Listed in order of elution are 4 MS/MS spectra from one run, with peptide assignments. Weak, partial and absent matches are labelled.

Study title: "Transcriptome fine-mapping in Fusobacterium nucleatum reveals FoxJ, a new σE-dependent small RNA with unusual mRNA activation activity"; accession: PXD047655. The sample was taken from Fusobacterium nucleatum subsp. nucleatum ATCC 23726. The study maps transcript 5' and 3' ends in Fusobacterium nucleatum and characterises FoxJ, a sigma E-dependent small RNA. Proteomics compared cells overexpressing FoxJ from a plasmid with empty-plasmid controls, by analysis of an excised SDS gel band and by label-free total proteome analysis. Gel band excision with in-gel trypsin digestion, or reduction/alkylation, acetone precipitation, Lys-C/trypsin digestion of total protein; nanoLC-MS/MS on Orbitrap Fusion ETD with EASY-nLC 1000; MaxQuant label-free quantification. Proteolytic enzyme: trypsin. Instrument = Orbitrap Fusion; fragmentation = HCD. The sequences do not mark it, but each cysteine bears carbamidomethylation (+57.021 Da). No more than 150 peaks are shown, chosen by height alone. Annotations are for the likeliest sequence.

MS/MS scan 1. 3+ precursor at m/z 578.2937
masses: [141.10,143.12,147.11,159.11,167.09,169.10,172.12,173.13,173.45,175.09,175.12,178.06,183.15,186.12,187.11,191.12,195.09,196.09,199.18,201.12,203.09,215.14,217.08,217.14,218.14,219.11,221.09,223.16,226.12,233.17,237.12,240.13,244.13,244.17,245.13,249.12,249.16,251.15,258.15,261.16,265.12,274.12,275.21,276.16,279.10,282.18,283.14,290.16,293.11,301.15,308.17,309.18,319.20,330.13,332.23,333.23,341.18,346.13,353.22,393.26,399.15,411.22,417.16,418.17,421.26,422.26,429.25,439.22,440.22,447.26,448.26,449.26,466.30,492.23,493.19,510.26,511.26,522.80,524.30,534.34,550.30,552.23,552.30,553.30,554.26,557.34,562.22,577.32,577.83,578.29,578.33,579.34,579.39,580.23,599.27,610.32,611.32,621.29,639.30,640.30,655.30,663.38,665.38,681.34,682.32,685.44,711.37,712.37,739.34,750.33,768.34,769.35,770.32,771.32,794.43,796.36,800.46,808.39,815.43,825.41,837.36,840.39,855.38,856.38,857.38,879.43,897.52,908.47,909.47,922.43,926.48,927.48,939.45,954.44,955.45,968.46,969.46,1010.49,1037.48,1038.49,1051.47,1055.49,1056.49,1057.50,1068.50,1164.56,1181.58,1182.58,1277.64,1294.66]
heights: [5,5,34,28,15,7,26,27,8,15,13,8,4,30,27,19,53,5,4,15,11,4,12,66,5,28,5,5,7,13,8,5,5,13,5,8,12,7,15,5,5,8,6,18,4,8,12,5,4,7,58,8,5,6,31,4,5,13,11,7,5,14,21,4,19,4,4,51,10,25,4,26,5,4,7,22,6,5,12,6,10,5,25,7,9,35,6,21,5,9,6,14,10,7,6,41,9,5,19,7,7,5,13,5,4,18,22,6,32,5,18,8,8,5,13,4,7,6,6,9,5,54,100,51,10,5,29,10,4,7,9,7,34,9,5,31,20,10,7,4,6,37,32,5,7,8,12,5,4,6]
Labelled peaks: 147.11 y1 +K, 275.21 y2 +K, 332.23 y3 +G, 447.26 y4 +D, 610.32 y5 +Y, 711.37 y6 +T, 825.41 y7 +N, 939.45 y8 +N, 1068.50 y9 +E, 1181.58 y10 +L, 1294.66 y11 +I, 439.22 b4, 552.30 b5 +I, 665.38 b6 +L, 794.43 b7 +E, 908.47 b8 +N, 429.25 y4-H2O, 808.39 y7-NH3, 922.43 y8-NH3, 1051.47 y9-NH3, 1164.56 y10-NH3, 1277.64 y11-NH3, 217.14 a2, 411.22 a4, 524.30 a5, 578.29 p^3, 301.15 int. DGK, 308.17 int. IGH, 421.26 int. IGHI, 218.14 a2 13C, 309.18 int. IGH 13C, 333.23 y3 13C, 422.26 int. IGHI 13C, 440.22 b4 13C, 448.26 y4 13C, 553.30 b5 13C, 611.32 y5 13C, 712.37 y6 13C, 909.47 b8 13C, 1182.58 y10 13C
Match: MIGHILENNTYDGKK (99%)
Modified residues: none | Error: -1.2 ppm | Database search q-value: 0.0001 | From protein: ATP--cob(I)alamin adenosyltransferase (HMPREF0397_1337, D5RDQ2) | Measured neutral mass: 1731.859 Da | Residues whose order the peaks leave open: M1-H4
Probably co-isolated: VSISEEAYEK [z=2] - 187.11 b2, 276.16 y2, 510.26 y4, 639.30 y5, 768.34 y6, 855.38 y7, 968.46 y8, 1055.49 y9

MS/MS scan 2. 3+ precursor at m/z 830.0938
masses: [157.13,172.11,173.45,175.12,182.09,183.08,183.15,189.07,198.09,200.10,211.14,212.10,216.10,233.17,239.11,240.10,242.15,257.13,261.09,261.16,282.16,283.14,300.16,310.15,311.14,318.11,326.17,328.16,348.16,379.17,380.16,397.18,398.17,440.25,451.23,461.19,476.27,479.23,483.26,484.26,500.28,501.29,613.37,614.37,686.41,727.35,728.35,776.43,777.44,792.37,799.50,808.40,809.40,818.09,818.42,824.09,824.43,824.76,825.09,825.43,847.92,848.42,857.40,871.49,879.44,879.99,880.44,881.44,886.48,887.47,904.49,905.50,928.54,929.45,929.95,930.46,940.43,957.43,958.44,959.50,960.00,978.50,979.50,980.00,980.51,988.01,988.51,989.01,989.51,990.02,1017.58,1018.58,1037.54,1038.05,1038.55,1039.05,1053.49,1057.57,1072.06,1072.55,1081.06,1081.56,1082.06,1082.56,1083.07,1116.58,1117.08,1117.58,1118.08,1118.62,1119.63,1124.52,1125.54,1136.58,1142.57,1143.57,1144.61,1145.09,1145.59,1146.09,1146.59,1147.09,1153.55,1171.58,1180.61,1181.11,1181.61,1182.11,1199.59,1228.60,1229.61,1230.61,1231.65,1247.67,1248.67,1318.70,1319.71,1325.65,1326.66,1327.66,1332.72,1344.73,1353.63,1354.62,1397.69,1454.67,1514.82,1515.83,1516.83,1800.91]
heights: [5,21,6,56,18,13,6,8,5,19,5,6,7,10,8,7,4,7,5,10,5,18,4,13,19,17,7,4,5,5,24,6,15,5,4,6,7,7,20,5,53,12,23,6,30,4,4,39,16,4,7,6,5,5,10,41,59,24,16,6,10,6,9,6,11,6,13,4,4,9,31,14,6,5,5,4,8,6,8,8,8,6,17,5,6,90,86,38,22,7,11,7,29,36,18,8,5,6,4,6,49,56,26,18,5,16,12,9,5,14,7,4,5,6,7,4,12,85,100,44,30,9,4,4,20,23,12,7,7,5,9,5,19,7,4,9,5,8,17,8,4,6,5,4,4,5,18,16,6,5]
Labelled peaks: 175.12 y1 +R, 500.28 y4 +PLD, 613.37 y5 +L, 776.43 y6 +Y, 904.49 y7 +Q, 1017.58 y8 +L, 1118.62 y9 +T, 1247.67 y10 +E, 1318.70 y11 +A, 1514.82 y13 +PV, 959.50 y16^2 +CSR, 988.01 y17^2 +G, 1037.54 y18^2 +V, 1081.06 y19^2 +S, 1116.58 y20^2 +A, 1145.09 y21^2 +G, 1180.61 y22^2 +A, 200.10 b2 +QA, 257.13 b3 +G, 328.16 b4 +A, 483.26 y4-NH3, 886.48 y7-H2O, 887.47 y7-NH3, 979.50 y17-NH3^2, 1072.06 y19-H2O^2, 1072.55 y19-NH3^2, 182.09 b2-H2O, 183.08 b2-NH3, 239.11 b3-H2O, 240.10 b3-NH3, 310.15 b4-H2O, 311.14 b4-NH3, 397.18 b5-H2O, 398.17 b5-NH3, 957.43 b10-NH3, 1053.49 b11-H2O, 1153.55 b12-NH3, 1353.63 b14-NH3, 1454.67 b15-NH3, 727.35 b15-H2O^2, 847.92 b17-H2O^2, 929.45 b18-H2O^2, 172.11 a2, 824.09 p-H2O^3, 183.15 int. LP-CO, 198.09 int. GAS-H2O, 211.14 int. LP, 216.10 int. GAS, 242.15 int. LQ, 300.16 int. VAE, 326.17 int. PLD, 461.19 int. GCSR, 484.26 y4-NH3 13C, 501.29 y4 13C, 614.37 y5 13C, 777.44 y6 13C, 824.43 p-H2O^3 13C, 824.76 p-H2O^3 13C2, 825.09 p-H2O^3 13C3, 848.42 b17-H2O^2 13C, 905.50 y7 13C, 929.95 b18-H2O^2 13C, 930.46 b18-H2O^2 13C2, 960.00 y16^2 13C, 980.00 y17-NH3^2 13C, 980.51 y17-NH3^2 13C2, 988.51 y17^2 13C, 989.01 y17^2 13C2, 989.51 y17^2 13C3, 1018.58 y8 13C, 1038.05 y18^2 13C, 1038.55 y18^2 13C2, 1039.05 y18^2 13C3, 1081.56 y19^2 13C, 1082.06 y19^2 13C2, 1082.56 y19^2 13C3, 1117.08 y20^2 13C, 1117.58 y20^2 13C2, 1118.08 y20^2 13C3, 1119.63 y9 13C, 1145.59 y21^2 13C, 1146.09 y21^2 13C2, 1146.59 y21^2 13C3, 1181.11 y22^2 13C, 1181.61 y22^2 13C2, 1182.11 y22^2 13C3, 1248.67 y10 13C, 1319.71 y11 13C, 1354.62 b14-NH3 13C, 1515.83 y13 13C, 1516.83 y13 13C2
Match: QAGASVGCSRPVAETLQYLPLDR (99%)
Modified residues: only the fixed ones | Error: +2.2 ppm | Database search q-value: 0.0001 | From protein: Rubredoxin (bcd, D5RDA0) | Measured neutral mass: 2487.260 Da | Residues whose order the peaks leave open: C8-R10, P11-V12, P20-D22

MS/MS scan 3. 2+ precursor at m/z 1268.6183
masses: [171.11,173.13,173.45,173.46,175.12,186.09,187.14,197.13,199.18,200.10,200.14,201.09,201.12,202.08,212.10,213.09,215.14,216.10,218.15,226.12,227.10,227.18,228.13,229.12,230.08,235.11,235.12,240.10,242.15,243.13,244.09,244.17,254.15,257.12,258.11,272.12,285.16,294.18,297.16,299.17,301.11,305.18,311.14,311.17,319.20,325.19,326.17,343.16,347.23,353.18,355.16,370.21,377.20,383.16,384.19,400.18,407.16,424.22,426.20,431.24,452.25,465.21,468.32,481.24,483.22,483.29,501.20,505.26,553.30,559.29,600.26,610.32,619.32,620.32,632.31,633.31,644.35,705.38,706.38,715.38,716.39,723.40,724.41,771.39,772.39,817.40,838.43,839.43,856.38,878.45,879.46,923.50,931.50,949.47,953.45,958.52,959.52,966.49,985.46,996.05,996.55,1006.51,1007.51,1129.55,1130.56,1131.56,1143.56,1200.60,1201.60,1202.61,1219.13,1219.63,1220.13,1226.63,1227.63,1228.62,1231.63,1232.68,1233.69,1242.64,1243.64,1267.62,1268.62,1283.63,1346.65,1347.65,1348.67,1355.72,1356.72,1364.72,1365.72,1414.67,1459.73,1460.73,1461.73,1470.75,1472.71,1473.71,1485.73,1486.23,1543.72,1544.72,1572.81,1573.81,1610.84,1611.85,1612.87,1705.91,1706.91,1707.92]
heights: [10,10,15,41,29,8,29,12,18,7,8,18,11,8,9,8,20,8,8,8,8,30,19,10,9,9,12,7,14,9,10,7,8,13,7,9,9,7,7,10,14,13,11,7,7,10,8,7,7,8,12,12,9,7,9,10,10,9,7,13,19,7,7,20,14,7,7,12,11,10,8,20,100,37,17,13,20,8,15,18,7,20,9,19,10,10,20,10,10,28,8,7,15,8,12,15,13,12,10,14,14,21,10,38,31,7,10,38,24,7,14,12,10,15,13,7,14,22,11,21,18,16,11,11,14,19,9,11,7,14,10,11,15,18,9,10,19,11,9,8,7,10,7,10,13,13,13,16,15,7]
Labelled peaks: 175.12 y1 +R, 431.24 y3 +QQ, 644.35 y5 +NV, 715.38 y6 +A, 878.45 y7 +Y, 1006.51 y8 +Q, 1143.56 y9 +H, 227.18 b2 +IL, 468.32 b4 +LQ, 1414.67 y12-CH4SO, 1543.72 y13-CH4SO, 199.18 a2, 716.39 y6 13C, 879.46 y7 13C, 1007.51 y8 13C, 1544.72 y13-CH4SO 13C
Match: ILLQQAFDEM[+15.9949]MGHQYANVQQR (50%); ILLQQAFDEMM[+15.9949]GHQYANVQQR (40%)
The doubt is over which residue is modified.
From protein: Autotransporter beta-domain protein (HMPREF0397_1283, D5RDJ8) | Measured neutral mass: 2535.222 Da

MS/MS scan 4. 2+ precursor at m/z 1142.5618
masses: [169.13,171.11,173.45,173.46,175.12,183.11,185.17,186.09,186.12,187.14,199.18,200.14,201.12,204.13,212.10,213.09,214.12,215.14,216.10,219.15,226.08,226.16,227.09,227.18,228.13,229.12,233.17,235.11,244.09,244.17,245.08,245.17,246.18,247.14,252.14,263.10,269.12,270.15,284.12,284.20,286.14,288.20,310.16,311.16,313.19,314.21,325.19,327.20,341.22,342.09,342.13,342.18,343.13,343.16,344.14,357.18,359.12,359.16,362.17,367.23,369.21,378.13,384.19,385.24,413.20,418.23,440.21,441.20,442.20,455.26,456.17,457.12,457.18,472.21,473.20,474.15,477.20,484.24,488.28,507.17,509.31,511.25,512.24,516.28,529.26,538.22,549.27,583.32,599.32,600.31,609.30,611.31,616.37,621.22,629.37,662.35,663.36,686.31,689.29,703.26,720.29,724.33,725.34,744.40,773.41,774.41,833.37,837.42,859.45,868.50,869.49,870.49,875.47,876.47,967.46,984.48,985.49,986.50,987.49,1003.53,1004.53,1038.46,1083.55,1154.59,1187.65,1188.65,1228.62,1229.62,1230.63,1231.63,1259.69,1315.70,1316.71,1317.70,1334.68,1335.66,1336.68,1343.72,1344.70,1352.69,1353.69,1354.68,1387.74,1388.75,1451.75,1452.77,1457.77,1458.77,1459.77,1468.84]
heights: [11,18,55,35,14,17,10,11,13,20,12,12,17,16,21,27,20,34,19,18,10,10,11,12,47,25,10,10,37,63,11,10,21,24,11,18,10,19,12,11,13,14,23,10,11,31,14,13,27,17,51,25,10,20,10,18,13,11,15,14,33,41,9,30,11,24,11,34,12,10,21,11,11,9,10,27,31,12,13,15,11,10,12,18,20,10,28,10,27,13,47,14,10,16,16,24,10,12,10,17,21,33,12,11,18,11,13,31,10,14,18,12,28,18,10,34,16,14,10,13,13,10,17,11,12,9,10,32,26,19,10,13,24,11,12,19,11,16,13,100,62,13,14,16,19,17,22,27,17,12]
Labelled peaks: 609.30 y5, 724.33 y6 +D, 837.42 y7 +L, 984.48 y8 +F, 1083.55 y9 +V, 1154.59 y10 +A, 1352.69 y12 +PT, 1451.75 y13 +V, 228.13 b2 +IN, 357.18 b3 +E, 472.21 b4 +D, 833.37 b7 +DFV, 967.46 y8-NH3, 1334.68 y12-H2O, 1335.66 y12-NH3, 200.14 a2, 725.34 y6 13C, 985.49 y8 13C, 986.50 y8 13C2, 1336.68 y12-NH3 13C, 1353.69 y12 13C, 1354.68 y12 13C2, 1452.77 y13 13C
Match: INEDDFVVPTAVFLDNNFSK (99%)
Modified residues: none | Error: +1.4 ppm | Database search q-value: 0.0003 | From protein: Thioredoxin family protein (HMPREF0397_0930, D5RCJ5) | Measured neutral mass: 2283.109 Da | Residues whose order the peaks leave open: I1-N2, D5-V7, P9-T10, N16-K20